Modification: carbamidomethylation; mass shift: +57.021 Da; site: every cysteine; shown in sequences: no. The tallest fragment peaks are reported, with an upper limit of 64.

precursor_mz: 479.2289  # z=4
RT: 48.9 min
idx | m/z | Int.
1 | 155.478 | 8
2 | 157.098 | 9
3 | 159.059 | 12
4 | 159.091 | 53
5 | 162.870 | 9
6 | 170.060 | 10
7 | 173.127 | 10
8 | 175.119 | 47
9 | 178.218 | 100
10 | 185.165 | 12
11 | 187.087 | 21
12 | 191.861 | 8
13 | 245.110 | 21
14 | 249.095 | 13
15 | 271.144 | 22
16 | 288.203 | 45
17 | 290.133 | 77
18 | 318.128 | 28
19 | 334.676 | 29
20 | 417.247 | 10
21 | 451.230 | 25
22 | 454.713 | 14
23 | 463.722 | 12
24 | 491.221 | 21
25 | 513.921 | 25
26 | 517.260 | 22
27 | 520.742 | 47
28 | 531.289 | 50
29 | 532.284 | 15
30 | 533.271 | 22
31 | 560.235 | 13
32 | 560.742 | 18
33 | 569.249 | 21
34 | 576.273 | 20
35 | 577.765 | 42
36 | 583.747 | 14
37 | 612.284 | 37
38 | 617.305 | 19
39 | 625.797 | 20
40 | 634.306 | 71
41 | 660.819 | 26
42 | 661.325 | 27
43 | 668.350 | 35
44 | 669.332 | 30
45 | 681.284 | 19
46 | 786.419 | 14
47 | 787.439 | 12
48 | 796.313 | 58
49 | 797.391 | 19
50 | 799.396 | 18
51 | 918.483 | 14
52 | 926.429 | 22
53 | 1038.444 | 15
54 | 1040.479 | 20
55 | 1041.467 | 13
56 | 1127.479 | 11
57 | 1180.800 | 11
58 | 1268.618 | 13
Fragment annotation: 175.119 [y1 +R], 288.203 [y2 +L], 417.247 [y3 +E], 531.289 [y4 +N], 668.350 [y5 +H], 334.676 [y5^2+], 797.391 [y6 +E], 926.429 [y7 +E], 463.722 [y7^2+], 1040.479 [y8 +N], 520.742 [y8^2+], 577.765 [y9^2+ +N], 634.306 [y10^2+ +L], 318.128 [b2 +MW], 454.713 [y7-18^2+], 569.249 [y9-17^2+], 625.797 [y10-17^2+], 290.133 [a2], 159.091 [imm W]
Putative IDs:
#1 MWSK[GG]LNNEEHNELR: 99%
PTMs: a diglycine remnant of ubiquitin on K4; Formula: C80H124N26O27S; Precursor mass error: +0.8 ppm; Matched intensity: 46%; From protein: Receptor-interacting serine/threonine-protein kinase 1 (RIPK1, Q13546); Species: Homo sapiens; Observed mass: 1912.886 Da

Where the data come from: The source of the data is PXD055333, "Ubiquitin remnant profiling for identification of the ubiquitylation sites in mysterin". Species: Homo sapiens. The sample: strain: HEK293T; material: cells; genotype: mysterin RING finger and ATPase mutant (H4014N/K2426A/K2775A) overexpression; extract: K-ε-GG ubiquitin remnant peptide enrichment. The proteins underwent trypsin digestion. For these measurements the instrument was Orbitrap Fusion Lumos and fragmentation was done by HCD.